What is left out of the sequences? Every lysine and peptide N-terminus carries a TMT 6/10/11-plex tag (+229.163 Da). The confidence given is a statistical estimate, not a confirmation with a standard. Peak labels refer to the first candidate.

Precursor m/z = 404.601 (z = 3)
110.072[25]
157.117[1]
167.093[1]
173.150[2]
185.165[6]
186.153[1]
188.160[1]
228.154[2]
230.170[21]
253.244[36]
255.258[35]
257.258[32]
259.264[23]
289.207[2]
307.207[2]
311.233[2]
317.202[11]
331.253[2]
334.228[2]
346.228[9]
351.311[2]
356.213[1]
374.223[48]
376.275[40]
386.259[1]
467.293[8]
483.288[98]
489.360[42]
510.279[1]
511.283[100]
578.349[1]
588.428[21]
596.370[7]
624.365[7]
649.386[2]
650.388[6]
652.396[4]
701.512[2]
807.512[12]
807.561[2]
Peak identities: 110.07 = H immonium | 230.17 = cleaved tag | 289.21 = a1 | 317.20 = b1 | 346.23 = a2 | 356.21 = b2-H2O | 374.22 = b2 | 376.28 = y1 | 483.29 = a3 | 489.36 = y2 | 511.28 = b3 | 588.43 = y3 | 596.37 = a4 | 624.37 = b4 | 701.51 = y4
Possible identities:
1) SGHIVIK [0.99]
Chemical formula: C50[13C]8H100N12[15N]2O13; Calculated monoisotopic mass: 1210.7803 Da; Cleavages seen: 6 of 6; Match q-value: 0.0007; Organism: Pisum sativum

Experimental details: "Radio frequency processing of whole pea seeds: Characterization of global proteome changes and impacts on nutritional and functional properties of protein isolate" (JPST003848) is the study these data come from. Species sampled: Lathyrus oleraceus subsp. oleraceus. Experimental condition: material: seed protein isolate. Protease for the digest: trypsin. The spectra were recorded on Q Exactive.